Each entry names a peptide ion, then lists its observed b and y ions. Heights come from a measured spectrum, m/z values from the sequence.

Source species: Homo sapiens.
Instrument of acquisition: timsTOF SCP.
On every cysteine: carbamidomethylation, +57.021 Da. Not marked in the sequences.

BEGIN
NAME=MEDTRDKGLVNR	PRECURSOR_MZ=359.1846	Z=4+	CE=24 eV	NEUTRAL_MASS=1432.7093
mass | Height | label
289.162 | 1000 | y2
388.230 | 664 | y3
479.283 | 421 | y8^2
501.314 | 580 | y4
529.807 | 421 | y9^2
558.336 | 402 | y5
587.320 | 710 | y10^2
END

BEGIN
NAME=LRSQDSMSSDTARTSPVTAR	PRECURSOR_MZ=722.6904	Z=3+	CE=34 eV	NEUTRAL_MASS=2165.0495
mass | Height | label
357.224 | 530 | b3
530.299 | 1000 | y10^2
543.325 | 273 | y5
600.310 | 55 | b5
630.357 | 142 | y6
674.844 | 415 | y13^2
687.342 | 251 | b6
718.333 | 339 | b13^2
731.405 | 219 | y7
740.365 | 301 | y14^2
768.857 | 142 | b14^2
948.939 | 142 | y18^2
1107.474 | 229 | b10
END

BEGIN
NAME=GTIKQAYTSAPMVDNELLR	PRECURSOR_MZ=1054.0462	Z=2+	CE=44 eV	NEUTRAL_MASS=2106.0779
mass | Height | label
528.314 | 492 | b5
599.351 | 791 | b6
644.373 | 731 | y5
762.414 | 1000 | b7
858.468 | 657 | y7
863.462 | 657 | b8
1021.531 | 761 | b10
1244.630 | 313 | y11
END

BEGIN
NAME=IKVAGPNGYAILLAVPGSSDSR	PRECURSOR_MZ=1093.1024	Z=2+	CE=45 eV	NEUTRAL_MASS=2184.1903
mass | Height | label
262.151 | 629 | y2
341.255 | 629 | b3
705.316 | 1000 | y7
804.385 | 146 | y8
875.422 | 494 | y9
1101.590 | 753 | y11
END

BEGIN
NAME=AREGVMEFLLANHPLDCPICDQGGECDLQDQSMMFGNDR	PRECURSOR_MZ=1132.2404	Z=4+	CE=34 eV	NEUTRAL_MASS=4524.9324
mass | Height | label
290.146 | 576 | y2
404.189 | 587 | y3
461.210 | 98 | y4
600.742 | 870 | y10^2
608.279 | 630 | y5
609.321 | 511 | b11^2
664.772 | 674 | y11^2
721.314 | 1000 | y12^2
739.319 | 109 | y6
858.842 | 467 | y14^2
957.392 | 402 | y8
977.469 | 707 | b17^2
980.385 | 370 | y17^2
1033.514 | 391 | b9
1200.477 | 141 | y10
END

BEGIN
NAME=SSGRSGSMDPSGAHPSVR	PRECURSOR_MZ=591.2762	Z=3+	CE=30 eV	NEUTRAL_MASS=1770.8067
mass | Height | label
274.187 | 238 | y2
298.169 | 500 | y5^2
361.219 | 158 | y3
362.198 | 359 | y7^2
388.194 | 161 | b4
405.714 | 228 | y8^2
433.177 | 597 | b9^2
454.241 | 1000 | y9^2
458.272 | 638 | y4
481.703 | 134 | b10^2
511.754 | 225 | y10^2
532.247 | 158 | b6
553.730 | 242 | b12^2
589.249 | 342 | b13^2
595.331 | 335 | y5
619.279 | 198 | b7
657.778 | 302 | b14^2
666.368 | 201 | y6
706.305 | 74 | b15^2
723.390 | 144 | y7
750.320 | 111 | b8
810.422 | 269 | y8
865.347 | 403 | b9
907.474 | 181 | y9
1022.501 | 148 | y10
1106.453 | 84 | b12
1177.490 | 181 | b13
END

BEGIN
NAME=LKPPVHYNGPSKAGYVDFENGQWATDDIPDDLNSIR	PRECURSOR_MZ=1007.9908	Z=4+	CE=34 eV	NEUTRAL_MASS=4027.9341
mass | Height | label
288.203 | 185 | y2
375.235 | 260 | y3
465.238 | 1000 | y8^2
489.278 | 992 | y4
602.362 | 471 | y5
687.331 | 555 | y12^2
717.389 | 294 | y6
722.849 | 773 | y13^2
815.889 | 168 | y14^2
832.416 | 219 | y7
929.469 | 546 | y8
1200.093 | 479 | b22^2
1444.691 | 76 | y13
END

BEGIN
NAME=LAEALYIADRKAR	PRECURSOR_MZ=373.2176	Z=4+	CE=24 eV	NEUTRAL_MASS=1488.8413
mass | Height | label
246.156 | 163 | y2
265.680 | 927 | y4^2
314.171 | 504 | b3
358.712 | 1000 | y6^2
374.251 | 504 | y3
385.208 | 244 | b4
415.254 | 390 | y7^2
496.785 | 756 | y8^2
588.846 | 179 | y10^2
END

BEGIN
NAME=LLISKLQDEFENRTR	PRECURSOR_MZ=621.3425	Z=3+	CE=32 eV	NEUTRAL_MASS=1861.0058
mass | Height | label
227.175 | 236 | b2
273.659 | 407 | y4^2
276.167 | 350 | y2
340.259 | 622 | b3
427.292 | 743 | b4
476.236 | 1000 | y7^2
533.749 | 207 | y8^2
546.311 | 300 | y4
555.386 | 436 | b5
597.779 | 750 | y9^2
654.321 | 743 | y10^2
718.368 | 464 | y11^2
761.884 | 307 | y12^2
796.529 | 179 | b7
818.426 | 750 | y13^2
874.968 | 464 | y14^2
911.556 | 236 | b8
END

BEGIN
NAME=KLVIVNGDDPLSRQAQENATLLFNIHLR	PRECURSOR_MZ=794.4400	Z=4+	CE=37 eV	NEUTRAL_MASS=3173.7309
mass | Height | label
288.203 | 814 | y2
341.255 | 629 | b3
400.232 | 742 | y6^2
425.262 | 510 | y3
454.339 | 894 | b4
456.774 | 305 | y7^2
477.766 | 550 | b9^2
513.316 | 868 | y8^2
526.293 | 503 | b10^2
538.346 | 530 | y4
553.407 | 60 | b5
563.840 | 643 | y9^2
582.835 | 292 | b11^2
599.359 | 245 | y10^2
626.351 | 278 | b12^2
652.389 | 450 | y5
667.450 | 245 | b6
704.401 | 377 | b13^2
720.902 | 550 | y12^2
768.431 | 477 | b14^2
799.457 | 980 | y6
803.949 | 371 | b15^2
839.499 | 172 | b8
867.979 | 656 | b16^2
912.541 | 828 | y7
932.500 | 556 | b17^2
954.525 | 450 | b9
989.521 | 199 | b18^2
1025.040 | 1000 | b19^2
1025.625 | 404 | y8
1075.564 | 569 | b20^2
1111.114 | 146 | y19^2
1126.673 | 252 | y9
1168.627 | 324 | y20^2
1188.648 | 199 | b22^2
1254.651 | 351 | y22^2
END